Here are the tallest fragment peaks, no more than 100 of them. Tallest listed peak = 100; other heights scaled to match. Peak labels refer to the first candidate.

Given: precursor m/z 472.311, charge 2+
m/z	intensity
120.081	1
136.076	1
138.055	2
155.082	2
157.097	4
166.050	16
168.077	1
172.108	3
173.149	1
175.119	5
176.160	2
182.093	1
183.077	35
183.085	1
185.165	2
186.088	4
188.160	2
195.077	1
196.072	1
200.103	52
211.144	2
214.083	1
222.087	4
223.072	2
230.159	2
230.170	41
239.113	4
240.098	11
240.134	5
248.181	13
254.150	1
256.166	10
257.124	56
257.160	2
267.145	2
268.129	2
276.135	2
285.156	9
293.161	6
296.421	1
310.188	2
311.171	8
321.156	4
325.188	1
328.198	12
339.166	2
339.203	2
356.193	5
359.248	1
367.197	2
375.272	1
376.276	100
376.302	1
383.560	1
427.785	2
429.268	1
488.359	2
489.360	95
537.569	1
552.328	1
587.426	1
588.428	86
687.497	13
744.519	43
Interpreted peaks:
ion	m/z
int(GV)	157.097
a2	172.108
b2-H2O	182.093
b2-NH3	183.077
int(QG)	186.088
b2	200.103
intact tag	230.170
b3-H2O	239.113
b3-NH3	240.098
int(GVV)	256.166
b3	257.124
int(QGV)	285.156
a4	328.198
b4-NH3	339.166
b4	356.193
y1-NH3	359.248
y1	376.276
y2	489.360
y3	588.428
y4	687.497
y5	744.519
First choice: AQGVVLK(+229.16) (98%)
PTMs: a TMT 6/10/11-plex tag on K7
Chemical formula: C40[13C]4H79N10[15N]O11
Calculated monoisotopic mass: 942.6065 Da
Bonds covered: 5 of 6
Protein: Actin-related protein 2/3 complex subunit 5-like protein (ARPC5L, Q9BPX5)
Location: 77-83
Organism: Homo sapiens
Order not shown by the fragments: A1-Q2

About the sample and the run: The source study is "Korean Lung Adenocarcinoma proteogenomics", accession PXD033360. The sample was prepared from Homo sapiens. Cryo-pulverized tissue lysed in 8 M urea, reduced, alkylated, LysC/trypsin digested, TMT 10-plex labelled, high-pH reversed-phase fractionated (24 fractions), nanoLC C18 50 cm, 180 min gradient, Q Exactive DDA HCD. The sample: material: lung tissue; clinical group: never-smoker lung adenocarcinoma without EGFR or ALK alteration; extract: tryptic peptides, high-pH reversed-phase fraction, global proteome; fraction: 12. The enzyme used for digestion was trypsin. Instrument: Q Exactive (fragmentation by HCD).